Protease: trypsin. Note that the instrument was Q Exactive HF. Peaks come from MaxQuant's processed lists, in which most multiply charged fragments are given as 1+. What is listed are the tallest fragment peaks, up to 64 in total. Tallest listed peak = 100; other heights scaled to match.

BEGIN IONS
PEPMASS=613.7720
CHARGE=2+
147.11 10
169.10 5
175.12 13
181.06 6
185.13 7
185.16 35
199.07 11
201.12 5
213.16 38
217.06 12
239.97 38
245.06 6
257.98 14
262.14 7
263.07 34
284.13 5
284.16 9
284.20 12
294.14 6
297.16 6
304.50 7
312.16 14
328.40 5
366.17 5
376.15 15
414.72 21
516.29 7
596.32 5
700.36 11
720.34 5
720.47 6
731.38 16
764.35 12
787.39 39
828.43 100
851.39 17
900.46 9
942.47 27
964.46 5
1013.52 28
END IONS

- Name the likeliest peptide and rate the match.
  M[Oxidation]DLSGGM[Oxidation]LQDK
Est. probability: 99%

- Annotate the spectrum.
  {"y1 +K": 147.11, "y2 +D": 262.14, "y7": 764.35, "y8 +S": 851.39, "y9 +L": 964.46, "b2 +M[Oxidation]D": 263.07, "b3 +L": 376.15, "y7-CH4SO": 700.36, "y8-CH4SO": 787.39, "b2-CH4SO": 199.07, "b2-H2O": 245.06, "b3-CH4SO": 312.16}

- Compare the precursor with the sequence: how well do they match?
  -2.0 ppm, based on a calculated m/z of 613.7732.

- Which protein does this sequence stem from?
  Trinucleotide repeat-containing gene 6A protein (TNRC6A, Q8NDV7), residues 1227 to 1237.